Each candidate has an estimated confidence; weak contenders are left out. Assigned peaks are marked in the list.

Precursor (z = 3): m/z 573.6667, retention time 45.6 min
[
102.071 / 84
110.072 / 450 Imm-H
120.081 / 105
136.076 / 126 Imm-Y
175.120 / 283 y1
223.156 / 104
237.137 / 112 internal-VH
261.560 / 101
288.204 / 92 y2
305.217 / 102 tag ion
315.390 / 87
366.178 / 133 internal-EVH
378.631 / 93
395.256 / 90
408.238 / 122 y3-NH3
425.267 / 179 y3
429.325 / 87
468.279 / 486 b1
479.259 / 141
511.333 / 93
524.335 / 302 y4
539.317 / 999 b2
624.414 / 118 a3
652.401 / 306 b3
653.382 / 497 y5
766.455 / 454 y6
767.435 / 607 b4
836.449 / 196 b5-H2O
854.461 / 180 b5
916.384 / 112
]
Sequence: (+304.21)-YAIDSVLEVHIR
Posterior probability: 99%
Other possibilities: none
PTMs: a TMTpro tag on the N-terminus; Intensity explained: 84%; Bonds covered: 11 of 11; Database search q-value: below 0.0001; Protein match: Intermembrane lipid transfer protein VPS13C (Vps13c, Q8BX70); Observed mass: 1717.978 Da; Residues the ladder does not order: none

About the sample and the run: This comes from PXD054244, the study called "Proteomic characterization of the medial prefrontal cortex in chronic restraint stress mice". The sample analysed here came from Mus musculus. Sample conditions: material: medial prefrontal cortex. For digestion, trypsin was used. Which instrument? Orbitrap Fusion Lumos.